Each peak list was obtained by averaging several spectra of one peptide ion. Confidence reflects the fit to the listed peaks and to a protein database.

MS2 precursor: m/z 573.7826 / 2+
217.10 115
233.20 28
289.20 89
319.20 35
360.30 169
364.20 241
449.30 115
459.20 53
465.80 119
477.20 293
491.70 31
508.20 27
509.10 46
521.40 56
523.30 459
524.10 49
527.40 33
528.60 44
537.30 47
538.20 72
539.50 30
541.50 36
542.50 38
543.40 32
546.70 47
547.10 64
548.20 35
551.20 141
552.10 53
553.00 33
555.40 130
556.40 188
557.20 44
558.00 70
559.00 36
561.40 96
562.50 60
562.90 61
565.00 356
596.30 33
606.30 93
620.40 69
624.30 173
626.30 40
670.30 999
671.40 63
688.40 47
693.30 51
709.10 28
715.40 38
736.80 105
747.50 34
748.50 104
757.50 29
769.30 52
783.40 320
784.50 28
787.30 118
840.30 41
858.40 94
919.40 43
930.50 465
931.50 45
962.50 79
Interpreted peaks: 289.20 -> y2 +NR, 360.30 -> y3 +A, 523.30 -> y4 +Y, 670.30 -> y5 +F, 783.40 -> y6 +I, 930.50 -> y7 +F, 465.80 -> y7^2, 217.10 -> b2 +SE, 364.20 -> b3 +F, 477.20 -> b4 +I, 624.30 -> b5 +F, 787.30 -> b6 +Y, 858.40 -> b7 +A, 459.20 -> b4-H2O, 606.30 -> b5-H2O, 769.30 -> b6-H2O, 840.30 -> b7-H2O, 596.30 -> a5, 565.00 -> precursor-H2O^2, 671.40 -> y5 13C, 784.50 -> y6 13C, 931.50 -> y7 13C
Putative IDs:
1. SEFIFYANR (confidence 0.99)
Molecular formula: C54H75N13O15
Calculated mass: 1145.5506 Da
Organism: Schizosaccharomyces pombe

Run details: Species of origin: Schizosaccharomyces pombe. Tandem mass spectra were obtained by CID. Low-resolution MS/MS; allow 0.5 m/z on fragment masses.